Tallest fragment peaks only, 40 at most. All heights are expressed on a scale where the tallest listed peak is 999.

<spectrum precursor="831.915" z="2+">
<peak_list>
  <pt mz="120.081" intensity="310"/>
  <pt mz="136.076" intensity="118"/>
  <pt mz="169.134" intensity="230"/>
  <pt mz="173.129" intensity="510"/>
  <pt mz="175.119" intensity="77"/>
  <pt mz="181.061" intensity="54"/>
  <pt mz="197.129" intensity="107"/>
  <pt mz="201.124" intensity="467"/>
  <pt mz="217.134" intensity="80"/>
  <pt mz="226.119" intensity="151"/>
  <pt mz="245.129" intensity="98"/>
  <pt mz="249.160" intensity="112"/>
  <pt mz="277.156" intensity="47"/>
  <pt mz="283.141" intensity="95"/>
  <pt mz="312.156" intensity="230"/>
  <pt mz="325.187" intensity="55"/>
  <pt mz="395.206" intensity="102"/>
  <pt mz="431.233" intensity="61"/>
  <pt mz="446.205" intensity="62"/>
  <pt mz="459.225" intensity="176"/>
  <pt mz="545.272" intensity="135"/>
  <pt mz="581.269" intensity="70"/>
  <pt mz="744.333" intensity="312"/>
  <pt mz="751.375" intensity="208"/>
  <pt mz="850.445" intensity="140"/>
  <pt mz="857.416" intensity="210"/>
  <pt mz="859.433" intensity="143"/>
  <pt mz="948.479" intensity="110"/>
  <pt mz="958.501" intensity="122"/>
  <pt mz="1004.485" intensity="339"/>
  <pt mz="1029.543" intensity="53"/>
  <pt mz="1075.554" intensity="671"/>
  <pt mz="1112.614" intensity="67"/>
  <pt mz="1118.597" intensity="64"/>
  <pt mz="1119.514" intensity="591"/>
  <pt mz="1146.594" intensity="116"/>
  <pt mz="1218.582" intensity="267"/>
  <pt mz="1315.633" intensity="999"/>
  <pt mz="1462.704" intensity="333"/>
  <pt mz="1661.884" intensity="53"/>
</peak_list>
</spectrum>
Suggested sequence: TVFPVDFIYE(cam)GYR, likely, 75%; else anything else, long shot, 25%
Peak annotations: 120.081 -> imm. F; 136.076 -> imm. Y; 169.134 -> internal PV-CO; 173.129 -> a2; 175.119 -> y1; 197.129 -> internal PV; 201.124 -> b2; 217.134 -> internal FP-CO; 245.129 -> internal FP; 249.160 -> internal IY-CO; 277.156 -> internal IY; 312.156 -> internal PVD; 395.206 -> y3; 459.225 -> internal FPVD; 581.269 -> y4; 744.333 -> y5; 857.416 -> y6; 1004.485 -> y7; 1119.514 -> y8; 1218.582 -> y9; 1315.633 -> y10; 1462.704 -> y11

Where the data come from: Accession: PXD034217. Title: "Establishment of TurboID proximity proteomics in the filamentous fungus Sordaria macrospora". The sample was prepared from Sordaria macrospora. Proteolysis was carried out with trypsin. Data acquired on Q Exactive HF. Fragment peaks have been charge-reduced to 1+ wherever their charge could be determined.